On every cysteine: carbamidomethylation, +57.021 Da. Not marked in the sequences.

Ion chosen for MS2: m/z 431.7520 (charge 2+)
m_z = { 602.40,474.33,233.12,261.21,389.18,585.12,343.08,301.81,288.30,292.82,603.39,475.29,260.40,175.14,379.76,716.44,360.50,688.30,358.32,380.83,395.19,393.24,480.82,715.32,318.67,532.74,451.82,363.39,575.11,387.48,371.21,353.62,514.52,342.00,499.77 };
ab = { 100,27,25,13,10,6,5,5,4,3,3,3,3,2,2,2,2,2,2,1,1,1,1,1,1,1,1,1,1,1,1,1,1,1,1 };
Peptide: M[Oxidation]LGRTLR
Posterior probability: 99%
Mods: oxidation on M1
Formula: C35H67N13O10S
Calculated monoisotopic mass: 861.4855 Da
Error: +4.6 ppm
Explained intensity: 82%
Bond coverage: 4 of 6
Source protein: Glutamyl-tRNA(Gln) amidotransferase subunit A, mitochondrial (QRSL1, Q29RP9)
Residues: 1-7
Neutral mass: 861.489 Da
Annotated peaks:
ion	m/z
y1	175.14
a2	233.12
b2	261.21
y2	288.30
y5-H2O++	292.82
y5++	301.81
y3	389.18
b4	474.33
b4 isotope	475.29
y5	602.40
y5 isotope	603.39

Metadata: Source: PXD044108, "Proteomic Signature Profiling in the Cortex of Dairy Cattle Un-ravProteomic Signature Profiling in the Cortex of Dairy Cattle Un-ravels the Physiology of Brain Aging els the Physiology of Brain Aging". Sample source (organism): Bos taurus. The sample: material: brain cortex; health: healthy; treatment: aged (16-24 years). Peptides were generated by digestion with trypsin. Instrument and fragmentation method: LTQ Orbitrap, CID. The fragment scans are low resolution (about ±0.5 m/z).